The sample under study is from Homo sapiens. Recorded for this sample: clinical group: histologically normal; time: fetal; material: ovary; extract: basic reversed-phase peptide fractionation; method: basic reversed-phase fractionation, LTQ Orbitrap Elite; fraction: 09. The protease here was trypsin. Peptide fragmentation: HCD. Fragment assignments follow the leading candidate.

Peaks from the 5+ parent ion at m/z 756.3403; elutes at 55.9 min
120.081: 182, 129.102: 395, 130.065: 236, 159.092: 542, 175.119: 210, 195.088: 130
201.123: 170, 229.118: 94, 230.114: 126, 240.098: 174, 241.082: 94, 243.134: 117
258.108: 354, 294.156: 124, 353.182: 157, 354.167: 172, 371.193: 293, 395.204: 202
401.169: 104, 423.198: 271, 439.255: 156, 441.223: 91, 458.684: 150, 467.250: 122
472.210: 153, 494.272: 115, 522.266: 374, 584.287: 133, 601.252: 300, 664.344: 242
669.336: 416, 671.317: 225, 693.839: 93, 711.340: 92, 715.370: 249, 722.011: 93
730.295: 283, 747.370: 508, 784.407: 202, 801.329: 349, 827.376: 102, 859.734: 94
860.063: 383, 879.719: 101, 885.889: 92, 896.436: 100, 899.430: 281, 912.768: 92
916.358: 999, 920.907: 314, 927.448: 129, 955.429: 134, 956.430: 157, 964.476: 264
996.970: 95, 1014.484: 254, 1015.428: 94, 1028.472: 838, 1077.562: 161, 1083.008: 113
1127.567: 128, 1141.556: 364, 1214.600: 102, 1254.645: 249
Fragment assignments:
* 120.08 = F immonium
* 159.09 = W immonium
* 175.12 = y1
* 201.12 = a2
* 229.12 = b2
* 294.16 = GHV internal
* 395.20 = a4
* 401.17 = y6 2+
* 423.20 = b4
* 441.22 = GHVF internal
* 458.68 = y7 2+
* 472.21 = y3
* 494.27 = a5
* 522.27 = b5
* 601.25 = y4
* 669.34 = b6
* 693.84 = b12 2+
* 730.30 = y5
* 801.33 = y6
* 859.73 = b23 3+
* 916.36 = y7
* 920.91 = y15 2+
* 956.43 = y16 2+
* 1015.43 = y8
Suggested sequence: VEGHVFPEFKESDAM[Oxidation]FAAERAPDWVDAEEC[Carbamidomethyl]HR
Estimated confidence: highly likely, 90%
Elemental formula: C165H237N45O54S2; Theoretical neutral mass: 3776.6624 Da; Precursor mass error: +0.7 ppm; Source protein: Hepatocyte growth factor-regulated tyrosine kinase substrate (HGS, O14964); Residues: 137-168; Taxon: Homo sapiens; Measured neutral mass: 3776.665 Da